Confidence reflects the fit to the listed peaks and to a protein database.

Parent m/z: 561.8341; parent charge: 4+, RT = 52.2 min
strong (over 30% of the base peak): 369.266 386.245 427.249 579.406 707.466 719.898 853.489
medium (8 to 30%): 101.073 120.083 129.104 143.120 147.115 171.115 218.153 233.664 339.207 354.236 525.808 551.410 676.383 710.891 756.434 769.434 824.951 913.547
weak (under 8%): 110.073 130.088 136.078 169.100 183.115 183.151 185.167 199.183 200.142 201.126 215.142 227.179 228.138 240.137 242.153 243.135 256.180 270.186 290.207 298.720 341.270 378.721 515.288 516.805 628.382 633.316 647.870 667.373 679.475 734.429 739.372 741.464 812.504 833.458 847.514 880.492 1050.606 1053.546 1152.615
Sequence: RVIPLQVSGPFHTALLEPAAK (99%)
PTMs: none
Theoretical neutral mass: 2243.2790 Da
Explained intensity: 75%
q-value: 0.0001
Organism: Carnobacterium maltaromaticum
Measured neutral mass: 2243.307 Da
Residues whose order the peaks leave open: R1-V2, P10-F11, P18-A19
Peaks accounted for: 369.266 b3+ | 579.406 b5+ | 707.466 b6+ | 386.245 y4+ | 719.898 y14++ | 233.664 b4++ | 769.434 y15++ | 101.073 Imm-Q | 551.410 a5+ | 676.383 y13++ | 147.115 y1+ | 218.153 y2+ | 913.547 y9+ | 120.083 Imm-F | 129.104 y1-H2O+ | 824.951 y16-NH3++ | 339.207 internal PLQ | 354.236 b6++ | 710.891 y14-H2O++ | 525.808 y10++ | 812.504 y8+ | 341.270 a3+ | 240.137 internal PAA | 110.073 Imm-H | 290.207 b5++ | 647.870 y12++ | 515.288 y5+ | 201.126 y2-NH3+ | 199.183 internal LL-CO | 1050.606 y10+ | 200.142 y2-H2O+ | 130.088 y1-NH3+ | 741.464 y7+ | 215.142 internal LE-CO | 169.100 internal PA | 679.475 a6+ | 667.373 y13-H2O++ | 516.805 y10-H2O++ | 228.138 internal QV | 833.458 y16++ | 243.135 internal LE | 227.179 internal LL | 256.180 b2+ | 242.153 internal LQ

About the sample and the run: Sample details: material: bacterial cells; medium: meat simulation medium; time: exponential growth phase. Protease: trypsin. Instrument: Q Exactive HF-X (fragmentation by HCD).